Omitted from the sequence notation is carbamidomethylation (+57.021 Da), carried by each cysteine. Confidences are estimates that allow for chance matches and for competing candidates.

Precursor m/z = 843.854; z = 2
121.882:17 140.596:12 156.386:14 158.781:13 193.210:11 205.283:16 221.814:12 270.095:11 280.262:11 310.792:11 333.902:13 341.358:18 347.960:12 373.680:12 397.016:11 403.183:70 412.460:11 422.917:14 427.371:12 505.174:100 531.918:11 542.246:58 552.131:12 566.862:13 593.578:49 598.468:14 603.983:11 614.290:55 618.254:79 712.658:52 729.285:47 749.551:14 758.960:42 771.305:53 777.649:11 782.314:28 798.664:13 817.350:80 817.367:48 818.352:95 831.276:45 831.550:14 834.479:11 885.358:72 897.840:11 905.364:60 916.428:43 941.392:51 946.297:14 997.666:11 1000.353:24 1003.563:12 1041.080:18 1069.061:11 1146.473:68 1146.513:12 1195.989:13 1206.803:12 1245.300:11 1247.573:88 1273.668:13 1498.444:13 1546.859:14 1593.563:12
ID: [-17.0265]-QAWATDDVAQIY[+79.9663]DK [0.90]
Modifications: cyclisation to pyroglutamate on the N-terminus and phosphorylation on Y12 | Formula: C72H104N17O28P | Calculated mass: 1685.6974 Da | Backbone bonds with an ion: 6 of 13 | Protein match: CCR4-NOT transcription complex subunit 1 (CNOT1, A5YKK6) | Location: 1601-1614 | Taxon: Homo sapiens | Observed mass: 1685.693 Da | Residues whose order the peaks leave open: Q1-T5, Y12-K14
What each peak is: 505.174 is y3, 618.254 is y4, 729.285 is y5-NH3, 771.305 is b7, 817.350 is y6, 916.428 is y7, 941.392 is b9, 1146.473 is y9

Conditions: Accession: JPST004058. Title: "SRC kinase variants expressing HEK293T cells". Sample species: Homo sapiens. The sample: strain: HEK293T; material: cell lysate; extract: TiO2 phosphopeptide enrichment. Digest: trypsin.